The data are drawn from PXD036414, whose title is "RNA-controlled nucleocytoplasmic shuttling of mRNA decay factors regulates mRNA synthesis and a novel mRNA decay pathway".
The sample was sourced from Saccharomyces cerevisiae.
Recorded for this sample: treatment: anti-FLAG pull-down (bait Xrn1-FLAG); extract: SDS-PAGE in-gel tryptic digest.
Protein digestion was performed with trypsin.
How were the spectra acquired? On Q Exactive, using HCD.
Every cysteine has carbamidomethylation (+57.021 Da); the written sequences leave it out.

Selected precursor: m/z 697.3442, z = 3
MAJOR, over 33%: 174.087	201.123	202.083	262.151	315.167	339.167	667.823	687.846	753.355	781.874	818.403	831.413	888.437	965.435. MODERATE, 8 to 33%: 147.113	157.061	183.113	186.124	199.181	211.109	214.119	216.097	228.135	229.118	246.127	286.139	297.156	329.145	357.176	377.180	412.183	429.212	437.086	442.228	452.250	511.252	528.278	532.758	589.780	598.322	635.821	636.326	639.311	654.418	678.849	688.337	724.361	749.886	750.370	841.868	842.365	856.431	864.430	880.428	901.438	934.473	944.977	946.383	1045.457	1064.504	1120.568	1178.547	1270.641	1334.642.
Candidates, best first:
1. NSLNVDIGVNVM(+15.99)PSEKDSR - 99%
Elemental formula: C85H144N26O33S; Calculated monoisotopic mass: 2089.0110 Da; Precursor mass error: -0.1 ppm; Intensity explained: 67%; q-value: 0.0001; Organism: Saccharomyces cerevisiae; Stretches of unproven order: N1-S2, P13-K16, S18-R19
Ion assignments: 174.087 a2, 183.113 int(SL-H2O), 186.124 int(NV-CO), 201.123 int(SL), 202.083 b2, 214.119 int(NV), 228.135 int(LN), 229.118 int(DI), 262.151 y2, 286.139 int(DIG), 297.156 b3-H2O, 315.167 b3, 329.145 int(NVD), 377.180 y3, 412.183 b4-NH3, 429.212 b4, 442.228 int(LNVD), 511.252 b5-NH3, 528.278 b5, 532.758 y9++, 589.780 y10++, 635.821 y12-CH4SO++, 636.326 y12-CH4SO++ iso1, 639.311 y11++, 667.823 y12++, 724.361 y13++, 781.874 y14++, 818.403 y7, 831.413 y15++, 856.431 y16-CH4SO++, 888.437 y16++, 901.438 y8-CH4SO, 944.977 y17++, 965.435 y8, 1064.504 y9, 1178.547 y10, 1270.641 y12-CH4SO, 1334.642 y12